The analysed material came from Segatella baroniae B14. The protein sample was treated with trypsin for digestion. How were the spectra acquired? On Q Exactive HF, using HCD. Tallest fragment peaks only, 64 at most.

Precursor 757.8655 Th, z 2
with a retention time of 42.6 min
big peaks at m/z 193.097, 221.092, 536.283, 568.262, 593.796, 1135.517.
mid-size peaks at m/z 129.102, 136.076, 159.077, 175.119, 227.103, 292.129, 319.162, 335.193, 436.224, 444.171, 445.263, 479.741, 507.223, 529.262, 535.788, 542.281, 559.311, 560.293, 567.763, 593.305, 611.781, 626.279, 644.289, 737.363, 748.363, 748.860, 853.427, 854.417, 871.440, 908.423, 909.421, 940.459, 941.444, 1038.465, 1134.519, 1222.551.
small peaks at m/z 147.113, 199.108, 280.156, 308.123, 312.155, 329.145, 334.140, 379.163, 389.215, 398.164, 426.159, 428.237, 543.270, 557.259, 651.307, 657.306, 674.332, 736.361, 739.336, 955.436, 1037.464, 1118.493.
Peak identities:
175.119	y1
312.155	int PVD
329.145	b4
426.159	b5-H2O
428.237	y3-NH3
436.224	y7^2
444.171	b5
445.263	y3
479.741	y8^2
529.262	a6
536.283	y9^2
542.281	y4-H2O
543.270	y4-NH3
557.259	b6
560.293	y4
593.796	y10^2
626.279	b7-H2O
644.289	b7
651.307	y11^2
657.306	y5-H2O
748.860	p-H2O^2
853.427	y7-H2O
854.417	y7-NH3
871.440	y7
940.459	y8-H2O
941.444	y8-NH3
955.436	b10
Rank 1: GGVDDLSPVDN[Deamidated]NRR, highly likely, 90%
PTMs: deamidation on N11; Chemical formula: C60H99N21O25; Calculated mass: 1513.7121 Da; From protein: Putative immunoreactive 42kD antigen PG33 (PBR_2058, D8DWM4); Protein positions: 363-376; Organism: Segatella baroniae; Precursor neutral mass: 1513.716 Da; Order taken from the database: G1-V3, P8-D10, N12-R13